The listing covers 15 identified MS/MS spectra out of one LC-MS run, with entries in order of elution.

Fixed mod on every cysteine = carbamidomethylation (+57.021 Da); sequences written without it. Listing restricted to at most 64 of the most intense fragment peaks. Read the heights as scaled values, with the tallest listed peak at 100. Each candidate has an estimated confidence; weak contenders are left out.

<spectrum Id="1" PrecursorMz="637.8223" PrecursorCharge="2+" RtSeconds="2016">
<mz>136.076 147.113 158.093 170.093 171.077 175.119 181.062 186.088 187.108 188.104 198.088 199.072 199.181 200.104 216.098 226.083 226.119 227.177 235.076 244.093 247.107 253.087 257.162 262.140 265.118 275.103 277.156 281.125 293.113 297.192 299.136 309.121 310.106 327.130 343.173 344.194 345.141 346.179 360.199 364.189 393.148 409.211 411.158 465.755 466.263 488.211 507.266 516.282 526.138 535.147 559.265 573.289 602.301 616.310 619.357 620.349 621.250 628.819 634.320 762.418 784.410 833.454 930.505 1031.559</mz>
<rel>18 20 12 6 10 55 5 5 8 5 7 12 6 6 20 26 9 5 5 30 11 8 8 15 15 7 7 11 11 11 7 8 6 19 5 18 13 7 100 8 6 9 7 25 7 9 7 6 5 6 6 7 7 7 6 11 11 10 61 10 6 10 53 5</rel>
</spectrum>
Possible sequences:
- ENTPAKPQFDK: 0.99
Peaks accounted for: 147.113 [y1]; 216.098 [a2]; 226.083 [b2-H2O]; 226.119 [int. PQ]; 244.093 [b2]; 262.140 [y2]; 297.192 [int. PAK]; 327.130 [b3-H2O]; 345.141 [b3]; 409.211 [y3]; 465.755 [y8++]; 488.211 [int. PQFD]; 516.282 [y9++]; 616.310 [y5-H2O]; 628.819 [prec-H2O++]; 634.320 [y5]; 762.418 [y6]; 833.454 [y7]; 930.505 [y8]; 1031.559 [y9]

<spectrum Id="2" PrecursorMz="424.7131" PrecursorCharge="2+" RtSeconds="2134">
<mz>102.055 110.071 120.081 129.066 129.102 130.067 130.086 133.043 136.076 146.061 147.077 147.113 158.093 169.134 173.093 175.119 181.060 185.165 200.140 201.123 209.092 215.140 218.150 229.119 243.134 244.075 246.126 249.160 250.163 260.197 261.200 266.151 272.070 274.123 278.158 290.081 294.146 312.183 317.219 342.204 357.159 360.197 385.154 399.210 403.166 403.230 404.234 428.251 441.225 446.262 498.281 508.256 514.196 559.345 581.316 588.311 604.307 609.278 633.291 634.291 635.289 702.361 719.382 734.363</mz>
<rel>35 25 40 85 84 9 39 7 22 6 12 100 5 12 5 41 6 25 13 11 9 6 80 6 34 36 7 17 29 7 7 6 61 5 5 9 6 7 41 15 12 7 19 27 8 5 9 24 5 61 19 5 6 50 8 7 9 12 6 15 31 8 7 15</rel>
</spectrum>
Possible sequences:
- ECIEVAK: 0.99
Peaks accounted for: 102.055 [a1]; 129.102 [y1-H2O]; 130.086 [y1-NH3]; 133.043 [imm C(cam)]; 147.113 [y1]; 200.140 [y2-H2O]; 201.123 [y2-NH3]; 215.140 [int. IE-CO]; 218.150 [y2]; 229.119 [int. EV]; 243.134 [int. IE]; 246.126 [int. CI-CO]; 272.070 [b2-H2O]; 274.123 [int. CI]; 290.081 [b2]; 317.219 [y3]; 342.204 [int. IEV]; 385.154 [b3-H2O]; 403.166 [b3]; 428.251 [y4-H2O]; 446.262 [y4]; 514.196 [b4-H2O]; 559.345 [y5]; 719.382 [y6]

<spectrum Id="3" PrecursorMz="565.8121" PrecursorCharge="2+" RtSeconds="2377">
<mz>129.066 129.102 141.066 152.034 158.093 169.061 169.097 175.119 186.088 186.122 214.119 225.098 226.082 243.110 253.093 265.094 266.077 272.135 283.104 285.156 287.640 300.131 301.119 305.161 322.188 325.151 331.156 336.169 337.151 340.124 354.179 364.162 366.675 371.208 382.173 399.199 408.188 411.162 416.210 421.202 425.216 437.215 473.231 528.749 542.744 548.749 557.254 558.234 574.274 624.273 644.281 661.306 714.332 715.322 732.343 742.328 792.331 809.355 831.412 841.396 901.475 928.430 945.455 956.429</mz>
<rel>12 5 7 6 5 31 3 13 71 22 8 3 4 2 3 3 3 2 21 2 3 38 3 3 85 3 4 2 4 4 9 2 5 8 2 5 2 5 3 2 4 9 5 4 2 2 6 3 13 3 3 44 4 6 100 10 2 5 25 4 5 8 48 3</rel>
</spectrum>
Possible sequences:
- TKDQDLAAIR: 0.90
Peaks accounted for: 158.093 [y1-NH3]; 175.119 [y1]; 473.231 [b4]; 901.475 [y8]

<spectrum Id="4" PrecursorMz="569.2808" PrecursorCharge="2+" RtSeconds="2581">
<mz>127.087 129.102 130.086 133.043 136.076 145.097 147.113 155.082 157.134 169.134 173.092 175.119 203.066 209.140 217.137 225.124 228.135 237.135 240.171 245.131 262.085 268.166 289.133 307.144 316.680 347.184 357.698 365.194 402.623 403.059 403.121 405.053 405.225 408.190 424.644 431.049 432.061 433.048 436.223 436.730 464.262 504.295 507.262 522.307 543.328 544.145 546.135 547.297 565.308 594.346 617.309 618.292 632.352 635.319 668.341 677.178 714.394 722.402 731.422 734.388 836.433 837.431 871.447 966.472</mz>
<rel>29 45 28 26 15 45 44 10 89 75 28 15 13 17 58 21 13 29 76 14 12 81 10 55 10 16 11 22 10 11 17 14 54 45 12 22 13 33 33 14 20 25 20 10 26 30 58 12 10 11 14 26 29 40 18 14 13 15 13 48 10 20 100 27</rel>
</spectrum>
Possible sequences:
- TAEDQAALYR: 0.90
Peaks accounted for: 136.076 [imm Y]; 145.097 [a2]; 155.082 [b2-H2O]; 173.092 [b2]; 175.119 [y1]; 504.295 [y4-H2O]; 522.307 [y4]; 836.433 [y7]

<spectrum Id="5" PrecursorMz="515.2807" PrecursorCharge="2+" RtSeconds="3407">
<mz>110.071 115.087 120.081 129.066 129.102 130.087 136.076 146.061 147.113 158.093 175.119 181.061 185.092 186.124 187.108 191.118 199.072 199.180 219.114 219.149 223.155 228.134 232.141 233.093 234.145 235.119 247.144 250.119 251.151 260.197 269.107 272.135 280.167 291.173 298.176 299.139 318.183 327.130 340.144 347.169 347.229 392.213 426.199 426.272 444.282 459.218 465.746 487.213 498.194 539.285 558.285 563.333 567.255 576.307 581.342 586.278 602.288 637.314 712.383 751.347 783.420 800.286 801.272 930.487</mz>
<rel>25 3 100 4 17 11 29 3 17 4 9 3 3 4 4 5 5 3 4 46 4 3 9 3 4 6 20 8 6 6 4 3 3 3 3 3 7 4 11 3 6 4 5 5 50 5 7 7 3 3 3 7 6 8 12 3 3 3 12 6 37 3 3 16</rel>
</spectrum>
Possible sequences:
- VFAMHPSLK: 0.99
Peaks accounted for: 110.071 [imm H]; 120.081 [imm F]; 129.102 [y1-H2O]; 130.087 [y1-NH3]; 147.113 [y1]; 185.092 [int. PS]; 191.118 [int. FA-CO]; 219.114 [int. FA]; 219.149 [a2]; 235.119 [int. HP]; 247.144 [b2]; 260.197 [y2]; 269.107 [int. MH]; 280.167 [int. PSL-H2O]; 291.173 [y5++]; 298.176 [int. PSL]; 318.183 [b3]; 340.144 [int. AMH]; 347.229 [y3]; 392.213 [y7++]; 426.272 [y4-H2O]; 444.282 [y4]; 465.746 [y8++]; 487.213 [int. FAMH]; 558.285 [a5]; 563.333 [y5-H2O]; 581.342 [y5]; 586.278 [b5]; 712.383 [y6]; 783.420 [y7]; 930.487 [y8]

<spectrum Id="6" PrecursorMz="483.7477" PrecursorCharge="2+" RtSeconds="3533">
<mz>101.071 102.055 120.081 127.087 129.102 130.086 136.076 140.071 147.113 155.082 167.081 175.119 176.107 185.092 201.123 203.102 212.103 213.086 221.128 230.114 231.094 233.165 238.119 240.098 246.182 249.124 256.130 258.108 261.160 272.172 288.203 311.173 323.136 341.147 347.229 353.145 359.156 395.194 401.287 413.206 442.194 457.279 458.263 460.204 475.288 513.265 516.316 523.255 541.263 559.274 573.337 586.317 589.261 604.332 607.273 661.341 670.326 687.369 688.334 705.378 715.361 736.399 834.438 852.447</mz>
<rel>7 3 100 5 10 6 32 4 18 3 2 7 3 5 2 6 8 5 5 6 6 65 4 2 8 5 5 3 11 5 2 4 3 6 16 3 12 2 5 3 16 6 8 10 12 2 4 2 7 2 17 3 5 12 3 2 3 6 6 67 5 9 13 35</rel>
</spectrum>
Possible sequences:
- ETYGDIIR: 0.90
Peaks accounted for: 102.055 [a1]; 136.076 [imm Y]; 175.119 [y1]; 203.102 [a2]; 213.086 [b2-H2O]; 231.094 [b2]; 288.203 [y2]; 401.287 [y3]; 516.316 [y4]; 573.337 [y5]; 736.399 [y6]

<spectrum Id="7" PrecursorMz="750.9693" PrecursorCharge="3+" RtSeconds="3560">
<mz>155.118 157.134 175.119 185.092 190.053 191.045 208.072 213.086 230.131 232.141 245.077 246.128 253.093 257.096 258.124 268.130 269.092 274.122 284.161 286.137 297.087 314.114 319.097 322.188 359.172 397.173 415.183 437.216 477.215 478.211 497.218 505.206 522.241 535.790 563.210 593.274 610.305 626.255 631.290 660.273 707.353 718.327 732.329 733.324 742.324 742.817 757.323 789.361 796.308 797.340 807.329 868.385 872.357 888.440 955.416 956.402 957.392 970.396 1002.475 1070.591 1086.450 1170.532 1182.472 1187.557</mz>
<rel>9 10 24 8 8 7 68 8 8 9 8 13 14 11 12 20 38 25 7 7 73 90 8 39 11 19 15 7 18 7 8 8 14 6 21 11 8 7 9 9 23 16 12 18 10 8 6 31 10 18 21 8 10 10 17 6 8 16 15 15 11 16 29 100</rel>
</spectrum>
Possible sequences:
- LCTM(ox)GDTHHPDYPFHDEY: 0.90
Peaks accounted for: 246.128 [a2]; 274.122 [b2]; 563.210 [y4]; 660.273 [y10++]; 807.329 [y6]; 970.396 [y7]; 1182.472 [y9]

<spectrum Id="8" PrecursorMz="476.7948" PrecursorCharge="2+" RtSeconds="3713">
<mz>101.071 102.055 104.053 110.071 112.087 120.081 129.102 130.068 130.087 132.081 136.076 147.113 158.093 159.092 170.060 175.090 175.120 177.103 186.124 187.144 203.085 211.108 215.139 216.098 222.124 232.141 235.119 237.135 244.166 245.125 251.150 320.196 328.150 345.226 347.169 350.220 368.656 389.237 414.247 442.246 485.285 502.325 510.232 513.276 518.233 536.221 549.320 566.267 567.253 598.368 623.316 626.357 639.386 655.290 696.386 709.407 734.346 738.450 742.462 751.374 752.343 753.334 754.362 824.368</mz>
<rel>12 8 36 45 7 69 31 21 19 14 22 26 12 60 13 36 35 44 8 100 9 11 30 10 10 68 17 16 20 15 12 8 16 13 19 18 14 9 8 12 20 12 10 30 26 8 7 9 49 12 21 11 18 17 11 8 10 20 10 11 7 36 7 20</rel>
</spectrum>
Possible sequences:
- TLVHLLEK: 0.99
Peaks accounted for: 102.055 [imm E]; 110.071 [imm H]; 129.102 [y1-H2O]; 130.087 [y1-NH3]; 147.113 [y1]; 187.144 [a2]; 215.139 [b2]; 320.196 [y5++]; 350.220 [int. LVH]; 389.237 [y3]; 502.325 [y4]; 639.386 [y5]; 738.450 [y6]

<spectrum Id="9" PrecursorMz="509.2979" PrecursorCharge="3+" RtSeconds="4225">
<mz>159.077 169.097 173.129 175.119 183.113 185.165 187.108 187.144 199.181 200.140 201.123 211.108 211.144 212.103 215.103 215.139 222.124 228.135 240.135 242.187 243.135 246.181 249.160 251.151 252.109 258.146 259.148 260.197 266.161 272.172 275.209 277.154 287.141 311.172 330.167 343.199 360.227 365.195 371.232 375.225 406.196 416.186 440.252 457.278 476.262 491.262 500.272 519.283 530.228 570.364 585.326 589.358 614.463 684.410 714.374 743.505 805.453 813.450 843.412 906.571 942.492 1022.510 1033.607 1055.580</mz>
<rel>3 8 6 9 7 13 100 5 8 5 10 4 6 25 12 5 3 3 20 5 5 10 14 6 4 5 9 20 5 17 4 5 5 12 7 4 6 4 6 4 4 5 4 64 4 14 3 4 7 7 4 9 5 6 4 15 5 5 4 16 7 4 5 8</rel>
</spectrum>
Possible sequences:
- LNHKPFTVTIDIK: 0.90
Peaks accounted for: 200.140 [a2]; 211.108 [b2-NH3]; 228.135 [b2]; 242.187 [y2-H2O]; 260.197 [y2]; 365.195 [b3]; 375.225 [y3]; 476.262 [b4-NH3]; 589.358 [y5]; 1033.607 [y9]

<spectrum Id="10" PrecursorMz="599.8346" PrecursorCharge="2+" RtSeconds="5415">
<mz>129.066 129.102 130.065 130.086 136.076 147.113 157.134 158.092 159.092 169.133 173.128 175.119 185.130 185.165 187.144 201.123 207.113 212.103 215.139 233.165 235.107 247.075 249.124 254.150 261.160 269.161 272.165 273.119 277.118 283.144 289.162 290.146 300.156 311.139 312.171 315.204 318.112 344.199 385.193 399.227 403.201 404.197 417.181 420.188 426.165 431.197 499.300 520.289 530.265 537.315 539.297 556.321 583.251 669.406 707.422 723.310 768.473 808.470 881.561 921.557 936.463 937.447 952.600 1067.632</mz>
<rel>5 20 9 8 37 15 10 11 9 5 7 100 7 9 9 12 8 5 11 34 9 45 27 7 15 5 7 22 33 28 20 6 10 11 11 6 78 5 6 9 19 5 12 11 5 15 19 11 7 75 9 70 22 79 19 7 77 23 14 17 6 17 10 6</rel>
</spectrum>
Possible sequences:
- MDAIVIGPGLGR: 0.99
Peaks accounted for: 157.134 [int. AI-CO]; 158.092 [y1-NH3]; 175.119 [y1]; 185.130 [int. AI]; 212.103 [int. GPG]; 247.075 [b2]; 300.156 [int. DAI]; 318.112 [b3]; 399.227 [int. DAIV]; 403.201 [a4]; 431.197 [b4]; 499.300 [y5]; 530.265 [b5]; 539.297 [y6-NH3]; 556.321 [y6]; 669.406 [y7]; 768.473 [y8]; 881.561 [y9]; 952.600 [y10]; 1067.632 [y11]

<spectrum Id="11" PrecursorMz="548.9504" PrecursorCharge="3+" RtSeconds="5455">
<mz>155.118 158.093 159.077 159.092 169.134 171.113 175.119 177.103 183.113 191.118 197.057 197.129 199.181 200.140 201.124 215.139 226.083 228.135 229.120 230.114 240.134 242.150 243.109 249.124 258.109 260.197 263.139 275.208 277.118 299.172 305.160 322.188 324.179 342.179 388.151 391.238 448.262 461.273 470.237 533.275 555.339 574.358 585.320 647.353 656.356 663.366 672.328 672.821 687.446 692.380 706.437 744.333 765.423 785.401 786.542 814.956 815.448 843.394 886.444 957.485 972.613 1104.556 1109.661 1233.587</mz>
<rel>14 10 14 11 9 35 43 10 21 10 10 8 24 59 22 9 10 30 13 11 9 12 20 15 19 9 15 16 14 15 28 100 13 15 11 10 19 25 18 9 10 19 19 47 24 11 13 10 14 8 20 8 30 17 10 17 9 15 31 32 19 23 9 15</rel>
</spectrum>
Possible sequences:
- IGLQEFATEAHGMIK: 0.99
Peaks accounted for: 171.113 [b2]; 260.197 [y2]; 299.172 [int. GLQ]; 391.238 [y3]; 448.262 [y4]; 470.237 [y9-H2O++]; 585.320 [y5]; 656.356 [y6]; 672.328 [y12-H2O++]; 672.821 [y12-NH3++]; 785.401 [y7]; 886.444 [y8]; 957.485 [y9]; 1104.556 [y10]; 1233.587 [y11]

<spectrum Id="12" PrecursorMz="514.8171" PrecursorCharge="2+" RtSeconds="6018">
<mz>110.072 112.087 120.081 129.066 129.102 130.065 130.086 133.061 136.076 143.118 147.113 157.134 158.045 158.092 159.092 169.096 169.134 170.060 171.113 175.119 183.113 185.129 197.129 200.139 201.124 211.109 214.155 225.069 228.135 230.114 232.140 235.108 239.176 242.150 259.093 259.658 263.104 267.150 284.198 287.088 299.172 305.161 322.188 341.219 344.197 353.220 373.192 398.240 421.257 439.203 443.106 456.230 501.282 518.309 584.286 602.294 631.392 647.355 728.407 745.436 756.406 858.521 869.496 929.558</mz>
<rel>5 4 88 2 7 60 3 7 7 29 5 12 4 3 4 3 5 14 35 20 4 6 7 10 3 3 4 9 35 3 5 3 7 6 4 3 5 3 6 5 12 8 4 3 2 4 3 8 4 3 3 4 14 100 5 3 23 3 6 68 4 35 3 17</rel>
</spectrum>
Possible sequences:
- VAINIPVFR: 0.99
Peaks accounted for: 112.087 [imm R-NH3]; 120.081 [imm F]; 143.118 [a2]; 157.134 [int. AI-CO]; 158.092 [y1-NH3]; 169.134 [int. PV-CO]; 171.113 [b2]; 175.119 [y1]; 185.129 [int. AI]; 197.129 [int. PV]; 200.139 [int. IN-CO]; 228.135 [int. IN]; 259.658 [y4++]; 284.198 [b3]; 299.172 [int. AIN]; 305.161 [y2-NH3]; 322.188 [y2]; 341.219 [int. INI]; 344.197 [int. PVF]; 398.240 [b4]; 421.257 [y3]; 501.282 [y4-NH3]; 518.309 [y4]; 631.392 [y5]; 728.407 [y6-NH3]; 745.436 [y6]; 858.521 [y7]; 929.558 [y8]

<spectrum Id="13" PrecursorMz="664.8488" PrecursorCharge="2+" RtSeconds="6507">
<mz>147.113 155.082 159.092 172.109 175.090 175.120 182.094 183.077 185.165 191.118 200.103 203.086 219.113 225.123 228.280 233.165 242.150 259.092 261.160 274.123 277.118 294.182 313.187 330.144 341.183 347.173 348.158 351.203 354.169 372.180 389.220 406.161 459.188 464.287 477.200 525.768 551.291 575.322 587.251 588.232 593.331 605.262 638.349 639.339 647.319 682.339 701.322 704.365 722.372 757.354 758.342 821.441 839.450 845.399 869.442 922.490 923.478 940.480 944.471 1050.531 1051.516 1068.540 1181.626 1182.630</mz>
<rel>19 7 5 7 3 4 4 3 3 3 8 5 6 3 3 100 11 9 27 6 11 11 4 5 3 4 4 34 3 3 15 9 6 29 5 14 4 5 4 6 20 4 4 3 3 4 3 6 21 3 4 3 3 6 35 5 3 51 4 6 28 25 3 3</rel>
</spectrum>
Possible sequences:
- FLQAFEELGFK: 0.99
Peaks accounted for: 147.113 [y1]; 172.109 [int. QA-CO]; 191.118 [int. AF-CO]; 200.103 [int. QA]; 219.113 [int. AF]; 233.165 [a2]; 242.150 [int. LQ]; 259.092 [int. EE]; 261.160 [b2]; 277.118 [int. FE]; 294.182 [y2]; 313.187 [int. LQA]; 330.144 [int. AFE-H2O]; 347.173 [int. QAF]; 348.158 [int. AFE]; 351.203 [y3]; 354.169 [int. EEL-H2O]; 372.180 [int. EEL]; 389.220 [b3]; 406.161 [int. FEE]; 464.287 [y4]; 477.200 [int. AFEE]; 525.768 [y9-H2O++]; 575.322 [y5-H2O]; 593.331 [y5]; 704.365 [y6-H2O]; 722.372 [y6]; 869.442 [y7]; 940.480 [y8]; 1050.531 [y9-H2O]; 1051.516 [y9-NH3]; 1068.540 [y9]; 1181.626 [y10]; 1182.630 [y10 isotope]

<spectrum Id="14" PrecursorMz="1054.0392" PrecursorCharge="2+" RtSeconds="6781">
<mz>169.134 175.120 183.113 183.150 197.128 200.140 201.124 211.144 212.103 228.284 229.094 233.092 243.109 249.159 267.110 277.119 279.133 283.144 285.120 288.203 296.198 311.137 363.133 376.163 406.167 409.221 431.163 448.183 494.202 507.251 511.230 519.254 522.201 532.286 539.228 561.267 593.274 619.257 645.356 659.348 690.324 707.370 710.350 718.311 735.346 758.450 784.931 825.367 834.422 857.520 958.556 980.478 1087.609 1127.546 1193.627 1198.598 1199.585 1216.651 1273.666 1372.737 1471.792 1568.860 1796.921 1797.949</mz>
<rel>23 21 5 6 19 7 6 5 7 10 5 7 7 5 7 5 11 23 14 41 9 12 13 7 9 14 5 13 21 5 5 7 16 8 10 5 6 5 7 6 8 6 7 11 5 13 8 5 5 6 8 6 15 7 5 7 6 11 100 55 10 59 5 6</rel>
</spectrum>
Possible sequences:
- YFGGNPVVGEETVLLEDLR: 0.99
Peaks accounted for: 169.134 [int. PV-CO]; 175.120 [y1]; 183.113 [int. TV-H2O]; 197.128 [int. PV]; 201.124 [int. TV]; 212.103 [int. NP]; 229.094 [int. GGN]; 283.144 [a2]; 288.203 [y2]; 296.198 [int. PVV]; 311.137 [b2]; 376.163 [int. FGGN]; 511.230 [a5]; 522.201 [b5-NH3]; 539.228 [b5]; 619.257 [b6-NH3]; 645.356 [y5]; 718.311 [b7-NH3]; 735.346 [b7]; 758.450 [y6]; 784.931 [y14++]; 834.422 [b8]; 857.520 [y7]; 958.556 [y8]; 1087.609 [y9]; 1216.651 [y10]; 1273.666 [y11]; 1372.737 [y12]; 1471.792 [y13]; 1568.860 [y14]; 1796.921 [y17]

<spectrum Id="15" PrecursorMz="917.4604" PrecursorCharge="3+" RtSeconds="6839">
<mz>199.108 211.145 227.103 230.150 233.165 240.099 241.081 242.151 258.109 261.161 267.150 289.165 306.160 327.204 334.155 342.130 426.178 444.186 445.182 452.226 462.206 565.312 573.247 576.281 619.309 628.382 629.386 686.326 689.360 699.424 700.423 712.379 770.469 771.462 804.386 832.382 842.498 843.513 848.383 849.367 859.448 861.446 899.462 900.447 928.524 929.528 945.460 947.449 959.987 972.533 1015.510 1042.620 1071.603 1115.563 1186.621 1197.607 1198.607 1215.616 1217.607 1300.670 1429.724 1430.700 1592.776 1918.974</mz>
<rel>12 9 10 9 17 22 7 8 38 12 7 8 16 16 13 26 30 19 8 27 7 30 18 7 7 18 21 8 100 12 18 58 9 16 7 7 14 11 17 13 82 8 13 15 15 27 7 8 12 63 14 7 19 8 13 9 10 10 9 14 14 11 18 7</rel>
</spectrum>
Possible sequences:
- EQWFLQPTKYENDVLFFIYNR: 0.99
Peaks accounted for: 199.108 [int. PT]; 230.150 [int. TK]; 233.165 [int. FL-CO]; 240.099 [b2-H2O]; 241.081 [b2-NH3]; 242.151 [int. LQ]; 258.109 [b2]; 261.161 [int. FL]; 289.165 [y2]; 306.160 [int. WF-CO]; 327.204 [int. PTK]; 334.155 [int. WF]; 426.178 [b3-H2O]; 444.186 [b3]; 452.226 [y3]; 565.312 [y4]; 573.247 [b4-H2O]; 619.309 [int. PTKYE]; 686.326 [b5-H2O]; 712.379 [y5]; 859.448 [y6]; 959.987 [y15++]; 972.533 [y7]; 1015.510 [y16-NH3++]; 1071.603 [y8]; 1186.621 [y9]; 1300.670 [y10]; 1429.724 [y11]; 1592.776 [y12]; 1918.974 [y15]

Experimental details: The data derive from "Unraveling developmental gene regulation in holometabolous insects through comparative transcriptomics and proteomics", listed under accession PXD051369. The biological material was derived from Bombyx mori. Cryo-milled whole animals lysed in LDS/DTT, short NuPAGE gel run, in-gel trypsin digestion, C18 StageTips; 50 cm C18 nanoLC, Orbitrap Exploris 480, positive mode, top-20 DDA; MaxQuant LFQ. The sample: material: whole animal; time: egg, freshly laid (white); stage: egg. Proteolytic enzyme: trypsin. The spectra come from Orbitrap Exploris 480, and fragmentation was by HCD.